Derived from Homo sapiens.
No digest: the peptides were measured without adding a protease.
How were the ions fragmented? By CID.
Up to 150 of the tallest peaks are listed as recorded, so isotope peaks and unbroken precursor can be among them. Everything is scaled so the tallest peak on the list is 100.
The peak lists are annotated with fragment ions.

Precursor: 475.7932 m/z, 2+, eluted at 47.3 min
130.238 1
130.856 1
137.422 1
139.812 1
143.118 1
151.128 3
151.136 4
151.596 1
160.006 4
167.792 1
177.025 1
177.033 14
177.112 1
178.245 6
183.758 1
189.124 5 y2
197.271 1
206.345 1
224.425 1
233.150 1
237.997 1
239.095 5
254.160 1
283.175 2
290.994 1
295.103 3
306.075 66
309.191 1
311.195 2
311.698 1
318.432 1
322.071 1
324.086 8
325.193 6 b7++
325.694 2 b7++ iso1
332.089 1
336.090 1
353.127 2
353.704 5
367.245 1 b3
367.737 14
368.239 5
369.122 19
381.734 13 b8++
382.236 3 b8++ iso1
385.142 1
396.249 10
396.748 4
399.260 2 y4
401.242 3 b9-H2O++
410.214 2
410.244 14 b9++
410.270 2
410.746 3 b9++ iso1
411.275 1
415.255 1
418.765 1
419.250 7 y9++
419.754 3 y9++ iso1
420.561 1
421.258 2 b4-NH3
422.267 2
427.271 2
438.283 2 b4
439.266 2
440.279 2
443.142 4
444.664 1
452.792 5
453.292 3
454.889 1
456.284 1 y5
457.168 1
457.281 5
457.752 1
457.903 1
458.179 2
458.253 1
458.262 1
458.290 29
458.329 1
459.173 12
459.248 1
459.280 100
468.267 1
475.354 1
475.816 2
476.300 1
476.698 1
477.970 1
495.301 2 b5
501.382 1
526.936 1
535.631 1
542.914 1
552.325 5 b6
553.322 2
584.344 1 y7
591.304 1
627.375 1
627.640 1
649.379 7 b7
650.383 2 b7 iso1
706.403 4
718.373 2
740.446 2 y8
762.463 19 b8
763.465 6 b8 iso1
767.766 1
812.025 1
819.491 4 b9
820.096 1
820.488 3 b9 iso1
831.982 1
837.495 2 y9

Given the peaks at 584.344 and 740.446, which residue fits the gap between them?
The gap equals 156.102 and corresponds to arginine (R), which has a residue mass of 156.101.

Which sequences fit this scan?
LPRAGGPLGL (confident)

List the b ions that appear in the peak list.
b3, b4, b5, b6, b7, b8 and b9.

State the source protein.
Protein scribble homolog (SCRIB, Q14160), residues 1007 to 1016.

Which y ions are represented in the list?
y2, y4, y5, y7, y8 and y9.

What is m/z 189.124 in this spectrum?
That's y2 at m/z 189.124, in other words the last 2 residues (GL), charge 1+.